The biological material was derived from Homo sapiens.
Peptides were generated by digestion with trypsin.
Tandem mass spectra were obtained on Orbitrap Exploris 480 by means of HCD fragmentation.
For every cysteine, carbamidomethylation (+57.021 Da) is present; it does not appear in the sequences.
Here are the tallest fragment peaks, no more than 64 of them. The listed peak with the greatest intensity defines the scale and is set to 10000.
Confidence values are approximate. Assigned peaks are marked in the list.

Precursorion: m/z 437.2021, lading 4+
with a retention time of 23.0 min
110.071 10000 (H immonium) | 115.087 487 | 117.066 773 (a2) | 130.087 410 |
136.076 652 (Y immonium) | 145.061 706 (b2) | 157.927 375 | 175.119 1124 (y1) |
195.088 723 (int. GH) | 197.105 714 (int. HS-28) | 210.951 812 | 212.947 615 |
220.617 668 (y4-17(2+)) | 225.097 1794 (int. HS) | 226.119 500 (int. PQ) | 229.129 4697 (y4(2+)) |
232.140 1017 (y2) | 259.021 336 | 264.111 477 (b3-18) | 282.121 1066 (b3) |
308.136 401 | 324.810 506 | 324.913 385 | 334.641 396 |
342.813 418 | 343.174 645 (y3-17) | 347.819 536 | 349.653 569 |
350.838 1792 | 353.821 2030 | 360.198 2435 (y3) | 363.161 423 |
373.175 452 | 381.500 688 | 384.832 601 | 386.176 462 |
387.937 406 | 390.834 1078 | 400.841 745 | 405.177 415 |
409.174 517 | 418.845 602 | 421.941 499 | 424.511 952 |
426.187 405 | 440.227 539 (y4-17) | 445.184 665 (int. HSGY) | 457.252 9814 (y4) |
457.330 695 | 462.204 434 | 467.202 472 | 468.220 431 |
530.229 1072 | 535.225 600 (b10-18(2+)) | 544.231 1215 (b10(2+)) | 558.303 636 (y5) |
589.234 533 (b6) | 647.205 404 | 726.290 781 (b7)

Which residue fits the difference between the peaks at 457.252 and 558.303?
With a residue mass of 101.048, threonine (T) matches the gap of 101.051.

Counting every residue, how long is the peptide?
16 residues in total.

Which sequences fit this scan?
SGHSGYHHSHTTPQGR
Match probability: 0.99